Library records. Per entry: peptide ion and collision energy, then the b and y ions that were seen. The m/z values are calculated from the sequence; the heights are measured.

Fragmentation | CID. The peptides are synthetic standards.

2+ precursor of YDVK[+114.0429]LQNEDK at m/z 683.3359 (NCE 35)
262.14	100	y2
279.10	140	b2
378.17	80	b3
391.18	50	y3
488.25	50	b7²⁺
494.76	120	y7²⁺
505.23	340	y4
544.29	999	y8²⁺
601.80	170	y9²⁺
620.30	360	b4
633.28	360	y5
733.39	290	b5
746.37	749	y6
861.45	190	b6
975.49	60	b7
988.51	400	y7
1087.57	90	y8
1104.53	100	b8
1202.60	20	y9
1219.56	80	b9

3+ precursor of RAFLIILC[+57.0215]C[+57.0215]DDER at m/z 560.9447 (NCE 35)
175.12	30	y1
244.65	10	b4²⁺
301.19	40	b5²⁺
304.16	80	y2
347.63	120	y5²⁺
357.74	280	b6²⁺
375.21	10	b3
414.28	589	b7²⁺
419.19	110	y3
427.64	480	y6²⁺
484.18	999	y7²⁺
488.30	120	b4
494.29	470	b8²⁺
534.22	230	y4
540.73	320	y8²⁺
574.31	120	b9²⁺
597.27	20	y9²⁺
601.38	549	b5
631.82	80	b10²⁺
653.81	10	y10²⁺
689.34	80	b11²⁺
694.25	490	y5
714.47	969	b6
753.86	140	b12²⁺
827.55	270	b7
854.28	809	y6
967.36	240	y7
987.58	60	b8
1080.44	50	y8

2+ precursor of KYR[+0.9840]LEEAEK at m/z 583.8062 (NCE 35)
347.19	20	y3
476.24	10	y4
519.76	10	y8²⁺
562.33	999	b4
605.28	10	y5
718.36	90	y6
875.45	10	y7
1020.50	10	b8
1038.51	40	y8

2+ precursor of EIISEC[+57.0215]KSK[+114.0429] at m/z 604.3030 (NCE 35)
243.13	220	b2
261.16	130	y1
348.19	140	y2
356.22	100	b3
383.18	30	y5²⁺
426.70	190	y6²⁺
443.25	30	b4
474.23	70	b8²⁺
476.28	160	y3
483.24	679	y7²⁺
539.78	40	y8²⁺
572.29	70	b5
636.31	589	y4
732.32	40	b6
765.36	290	y5
852.39	999	y6
860.42	40	b7
947.45	100	b8
965.47	330	y7